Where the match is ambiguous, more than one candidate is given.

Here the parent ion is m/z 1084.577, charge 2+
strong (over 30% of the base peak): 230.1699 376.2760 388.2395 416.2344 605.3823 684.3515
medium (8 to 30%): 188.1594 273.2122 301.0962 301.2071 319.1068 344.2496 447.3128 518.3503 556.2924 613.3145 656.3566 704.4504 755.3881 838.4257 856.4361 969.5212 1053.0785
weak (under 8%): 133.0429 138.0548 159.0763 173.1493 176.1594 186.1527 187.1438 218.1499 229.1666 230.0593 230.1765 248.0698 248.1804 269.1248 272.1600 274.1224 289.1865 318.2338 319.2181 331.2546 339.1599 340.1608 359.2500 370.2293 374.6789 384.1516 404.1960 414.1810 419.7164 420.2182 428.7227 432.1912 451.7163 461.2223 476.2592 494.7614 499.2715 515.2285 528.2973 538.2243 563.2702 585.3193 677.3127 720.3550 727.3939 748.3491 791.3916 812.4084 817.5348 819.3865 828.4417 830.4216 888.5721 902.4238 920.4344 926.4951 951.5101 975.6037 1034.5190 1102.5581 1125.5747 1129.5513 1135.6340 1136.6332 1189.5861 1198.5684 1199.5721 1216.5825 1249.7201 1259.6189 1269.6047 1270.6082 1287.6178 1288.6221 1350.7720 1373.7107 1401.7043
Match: (tmt)-ADM(ox)GGAATIC(cam)SAIVSAAK(tmt)
Match confidence: very high, 99%
Modified residues: a TMT 6/10/11-plex tag on the N-terminus, oxidation on M3, carbamidomethylation on C10 and a TMT 6/10/11-plex tag on K18 | Theoretical neutral mass: 2167.1383 Da | Share of listed intensity explained: 71% | Bond coverage: 16 of 17 | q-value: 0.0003 | Protein's organism: Rattus norvegicus
Matched peaks: 230.1699 [intact tag]; 416.2344 [b2]; 376.2760 [y1]; 684.3515 [b6-CH4SO]; 605.3823 [y4]; 388.2395 [a2]; 755.3881 [b7-CH4SO]; 447.3128 [y2]; 613.3145 [b5-CH4SO]; 856.4361 [b8-CH4SO]; 273.2122 [a1]; 301.2071 [b1]; 704.4504 [y5]; 518.3503 [y3]; 319.1068 [internal C(cam)SA]; 969.5212 [b9-CH4SO]; 556.2924 [b4-CH4SO]; 301.0962 [internal C(cam)SA-H2O]; 819.3865 [b7]; 748.3491 [b6]; 817.5348 [y6]; 432.1912 [internal IC(cam)SA]; 499.2715 [b3-CH4SO]; 1216.5825 [b11-CH4SO]; 1288.6221 [b12-CH4SO M+1]; 902.4238 [b8-H2O]; 1136.6332 [y9 M+1]; 1287.6178 [b12-CH4SO]; 677.3127 [b5]; 920.4344 [b8]; 1129.5513 [b10-CH4SO]; 888.5721 [y7]; 1135.6340 [y9]; 975.6037 [y8]; 720.3550 [a6]; 563.2702 [b3]; 359.2500 [y1-NH3]; 791.3916 [a7]; 133.0429 [imm. C(cam)]; 272.1600 [internal SAI]

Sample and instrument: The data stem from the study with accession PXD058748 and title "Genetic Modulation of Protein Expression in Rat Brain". Species of origin: Rattus norvegicus. Sample conditions: material: whole brain. Digestion protease: trypsin. How were the spectra acquired? On Orbitrap Fusion, using HCD.